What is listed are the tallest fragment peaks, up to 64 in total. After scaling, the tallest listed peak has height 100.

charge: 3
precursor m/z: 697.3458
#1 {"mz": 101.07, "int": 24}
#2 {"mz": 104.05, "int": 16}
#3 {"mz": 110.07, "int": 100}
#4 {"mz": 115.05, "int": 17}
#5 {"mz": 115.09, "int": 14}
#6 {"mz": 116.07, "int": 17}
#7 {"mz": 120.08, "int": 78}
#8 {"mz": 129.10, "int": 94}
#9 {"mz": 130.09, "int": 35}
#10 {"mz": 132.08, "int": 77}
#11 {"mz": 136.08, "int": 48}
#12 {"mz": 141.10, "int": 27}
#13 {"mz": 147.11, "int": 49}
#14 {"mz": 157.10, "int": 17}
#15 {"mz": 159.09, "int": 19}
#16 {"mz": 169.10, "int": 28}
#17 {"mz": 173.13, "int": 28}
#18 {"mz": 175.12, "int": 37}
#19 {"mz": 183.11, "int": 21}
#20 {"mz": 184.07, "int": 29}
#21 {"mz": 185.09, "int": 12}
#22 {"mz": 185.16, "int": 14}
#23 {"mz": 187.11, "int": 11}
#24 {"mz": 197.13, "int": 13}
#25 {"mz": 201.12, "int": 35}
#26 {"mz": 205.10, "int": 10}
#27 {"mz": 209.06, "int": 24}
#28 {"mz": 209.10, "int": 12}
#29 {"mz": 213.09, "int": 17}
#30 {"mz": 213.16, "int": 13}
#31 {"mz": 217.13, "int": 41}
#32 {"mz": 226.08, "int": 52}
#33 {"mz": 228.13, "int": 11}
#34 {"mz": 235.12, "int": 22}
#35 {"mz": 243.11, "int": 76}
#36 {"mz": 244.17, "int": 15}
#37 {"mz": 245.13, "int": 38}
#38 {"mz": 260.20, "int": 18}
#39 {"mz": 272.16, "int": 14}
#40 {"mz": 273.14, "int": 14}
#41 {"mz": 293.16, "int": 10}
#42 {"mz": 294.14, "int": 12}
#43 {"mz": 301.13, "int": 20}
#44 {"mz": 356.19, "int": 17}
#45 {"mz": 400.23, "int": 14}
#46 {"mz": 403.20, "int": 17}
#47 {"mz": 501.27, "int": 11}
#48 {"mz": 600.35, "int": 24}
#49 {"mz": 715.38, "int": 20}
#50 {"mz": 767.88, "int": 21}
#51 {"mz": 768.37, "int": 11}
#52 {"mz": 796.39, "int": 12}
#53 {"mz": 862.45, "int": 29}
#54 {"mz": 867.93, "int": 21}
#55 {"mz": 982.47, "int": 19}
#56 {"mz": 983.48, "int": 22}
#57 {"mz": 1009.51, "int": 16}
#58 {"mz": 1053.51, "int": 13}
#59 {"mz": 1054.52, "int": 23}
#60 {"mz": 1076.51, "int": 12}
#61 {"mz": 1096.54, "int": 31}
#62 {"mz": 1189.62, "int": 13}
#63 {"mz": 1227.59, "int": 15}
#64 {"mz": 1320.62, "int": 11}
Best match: NQISLAE[+14.0157]MITDRDEEALK (doubtful, 35%)
Neutral mass: 2089.016 Da
Fragment assignments:
* 101.07 = Imm-Q
* 104.05 = Imm-M
* 129.10 = y1-H2O+
* 130.09 = y1-NH3+
* 147.11 = y1+
* 226.08 = b2-NH3+
* 243.11 = b2+
* 260.20 = y2+
* 272.16 = int. SLA
* 356.19 = b3+
* 767.88 = y13++
* 867.93 = y15++
* 1076.51 = y9+
* 1189.62 = y10+

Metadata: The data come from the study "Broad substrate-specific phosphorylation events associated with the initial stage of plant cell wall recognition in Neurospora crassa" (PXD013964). Taxonomy: Neurospora crassa. Proteolysis was carried out with trypsin. Mass spectrometer used: Q Exactive.